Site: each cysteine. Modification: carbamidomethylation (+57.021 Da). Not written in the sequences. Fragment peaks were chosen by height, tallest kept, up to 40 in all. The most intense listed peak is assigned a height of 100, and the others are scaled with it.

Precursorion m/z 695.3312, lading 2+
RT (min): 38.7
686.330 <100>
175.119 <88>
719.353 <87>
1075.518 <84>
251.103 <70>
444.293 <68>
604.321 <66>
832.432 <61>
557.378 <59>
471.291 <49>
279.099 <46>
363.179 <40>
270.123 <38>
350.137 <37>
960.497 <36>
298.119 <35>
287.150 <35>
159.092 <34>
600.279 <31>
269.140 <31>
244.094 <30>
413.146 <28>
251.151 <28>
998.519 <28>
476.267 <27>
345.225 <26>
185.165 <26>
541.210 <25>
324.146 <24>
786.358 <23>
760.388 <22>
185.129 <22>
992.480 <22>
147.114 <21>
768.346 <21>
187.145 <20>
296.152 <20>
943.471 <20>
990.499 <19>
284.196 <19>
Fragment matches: 159.092: immonium W, 175.119: y1+, 244.094: int(DQ), 287.150: a2+, 298.119: b2-NH3+, 363.179: y3+, 413.146: b3-NH3+, 476.267: y4+, 541.210: b4-NH3+, 604.321: y5+, 686.330: parent-H2O++, 719.353: y6+, 832.432: y7+, 943.471: y8-NH3+, 960.497: y8+, 1075.518: y9+
Top hit: QWDQLDQLGMR, 0.99
Calculated mass: 1388.6507 Da
Precursor error: -2.0 ppm
Matched intensity: 51%
Bond coverage: 8 of 10
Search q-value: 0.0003

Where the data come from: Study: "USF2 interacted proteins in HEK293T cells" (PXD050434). The sample analysed here came from Homo sapiens. Conditions of this sample: strain: HEK293T; material: cells; genotype: overexpression of GFP-USF2; treatment: GFP-Trap pull-down (bait GFP-USF2); extract: GFP-Trap eluate. Protease: trypsin. Acquired on Orbitrap Exploris 240 with HCD.